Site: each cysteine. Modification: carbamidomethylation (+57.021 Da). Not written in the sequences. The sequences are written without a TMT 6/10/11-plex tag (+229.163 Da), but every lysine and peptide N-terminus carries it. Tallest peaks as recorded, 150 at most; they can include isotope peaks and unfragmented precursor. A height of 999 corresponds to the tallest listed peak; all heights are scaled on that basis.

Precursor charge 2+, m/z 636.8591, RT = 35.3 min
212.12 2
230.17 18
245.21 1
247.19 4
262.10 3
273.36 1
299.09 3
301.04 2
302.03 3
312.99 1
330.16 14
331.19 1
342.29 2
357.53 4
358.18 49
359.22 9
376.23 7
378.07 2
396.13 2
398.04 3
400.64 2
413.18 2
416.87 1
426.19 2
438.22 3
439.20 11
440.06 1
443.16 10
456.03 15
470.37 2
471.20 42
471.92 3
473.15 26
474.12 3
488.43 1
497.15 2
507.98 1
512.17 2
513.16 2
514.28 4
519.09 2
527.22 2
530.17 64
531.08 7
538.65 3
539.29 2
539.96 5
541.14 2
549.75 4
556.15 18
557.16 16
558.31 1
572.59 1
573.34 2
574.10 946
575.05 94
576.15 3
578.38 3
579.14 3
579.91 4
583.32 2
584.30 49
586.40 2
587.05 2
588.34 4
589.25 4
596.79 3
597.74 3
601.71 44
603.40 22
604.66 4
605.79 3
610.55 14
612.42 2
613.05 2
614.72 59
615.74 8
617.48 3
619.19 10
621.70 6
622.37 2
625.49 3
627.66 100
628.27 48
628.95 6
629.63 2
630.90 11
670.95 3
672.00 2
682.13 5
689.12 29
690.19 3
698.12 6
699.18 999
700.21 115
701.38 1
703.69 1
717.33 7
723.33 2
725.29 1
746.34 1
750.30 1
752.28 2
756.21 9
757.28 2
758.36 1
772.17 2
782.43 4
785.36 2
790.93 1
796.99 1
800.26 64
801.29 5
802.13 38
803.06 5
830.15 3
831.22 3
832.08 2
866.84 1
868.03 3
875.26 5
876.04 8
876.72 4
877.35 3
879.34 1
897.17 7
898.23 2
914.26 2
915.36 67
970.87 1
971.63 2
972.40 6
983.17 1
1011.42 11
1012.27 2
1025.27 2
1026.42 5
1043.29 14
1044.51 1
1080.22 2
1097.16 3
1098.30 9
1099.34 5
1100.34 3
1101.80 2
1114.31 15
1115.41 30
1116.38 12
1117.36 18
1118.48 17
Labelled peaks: y4 473.15 | y5 +T 574.10 | y6 +D 689.12 | y7 +L 802.13 | y8 +L 915.36 | b1 +Q 358.18 | b2 +L 471.20 | b3 +L 584.30 | b4 +D 699.18 | b5 +T 800.26 | parent-H2O(2+) 627.66 | b1 isotope 359.22 | y4 isotope 474.12 | y5 isotope 575.05 | y6 isotope 690.19 | b4 isotope 700.21 | b5 isotope 801.29 | y7 isotope 803.06
Match: QLLDTPNSR
Est. probability: 99%
Alternatives: none in contention
Mods: only the fixed ones
Molecular formula: C51[13C]4H94N15[15N]O18
Bonds covered: 5 of 8
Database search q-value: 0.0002

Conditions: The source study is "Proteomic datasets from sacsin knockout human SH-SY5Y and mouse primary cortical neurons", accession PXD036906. Sample: Mus musculus. The protein sample was treated with trypsin for digestion. Fragmentation technique: CID. The fragment scans are low resolution (about ±0.5 m/z).